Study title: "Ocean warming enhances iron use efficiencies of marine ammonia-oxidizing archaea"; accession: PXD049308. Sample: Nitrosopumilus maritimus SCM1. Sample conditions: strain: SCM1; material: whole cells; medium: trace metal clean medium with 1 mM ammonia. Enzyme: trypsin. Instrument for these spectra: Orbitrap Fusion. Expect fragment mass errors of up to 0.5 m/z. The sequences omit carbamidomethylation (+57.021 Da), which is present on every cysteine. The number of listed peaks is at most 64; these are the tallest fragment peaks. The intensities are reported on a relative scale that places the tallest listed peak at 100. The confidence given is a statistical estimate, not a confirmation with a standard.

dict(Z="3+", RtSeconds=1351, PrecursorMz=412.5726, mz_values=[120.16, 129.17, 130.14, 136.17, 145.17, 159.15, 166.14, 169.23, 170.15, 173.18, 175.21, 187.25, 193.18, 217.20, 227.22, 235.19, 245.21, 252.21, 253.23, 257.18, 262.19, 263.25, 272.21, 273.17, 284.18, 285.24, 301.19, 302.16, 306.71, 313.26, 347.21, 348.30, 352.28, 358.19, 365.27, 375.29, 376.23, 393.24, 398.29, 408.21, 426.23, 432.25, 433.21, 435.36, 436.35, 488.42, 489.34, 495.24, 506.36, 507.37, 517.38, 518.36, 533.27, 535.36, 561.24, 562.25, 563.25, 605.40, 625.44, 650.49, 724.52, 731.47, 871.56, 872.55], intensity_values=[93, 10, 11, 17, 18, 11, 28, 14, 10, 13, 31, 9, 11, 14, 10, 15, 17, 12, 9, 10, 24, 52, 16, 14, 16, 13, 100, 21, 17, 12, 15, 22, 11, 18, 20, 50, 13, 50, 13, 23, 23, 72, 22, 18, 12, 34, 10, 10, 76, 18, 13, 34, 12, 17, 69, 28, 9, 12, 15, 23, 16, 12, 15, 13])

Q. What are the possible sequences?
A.
  LNHFVHLLSR - 99%

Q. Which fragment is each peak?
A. 120.16 F immonium, 175.21 y1, 262.19 y2, 313.26 y5(2+), 347.21 b3-18, 365.27 b3, 375.29 y3, 376.23 y3 iso1, 488.42 y4, 489.34 y4 iso1, 625.44 y5, 724.52 y6, 871.56 y7

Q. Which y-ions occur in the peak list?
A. y1, y2, y3, y4, y5, y6 and y7.

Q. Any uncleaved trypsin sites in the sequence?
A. It has none.

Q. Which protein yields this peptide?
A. DNA repair and recombination protein RadA (radA, A9A3M0), residues 231 to 240.

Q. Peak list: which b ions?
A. b3.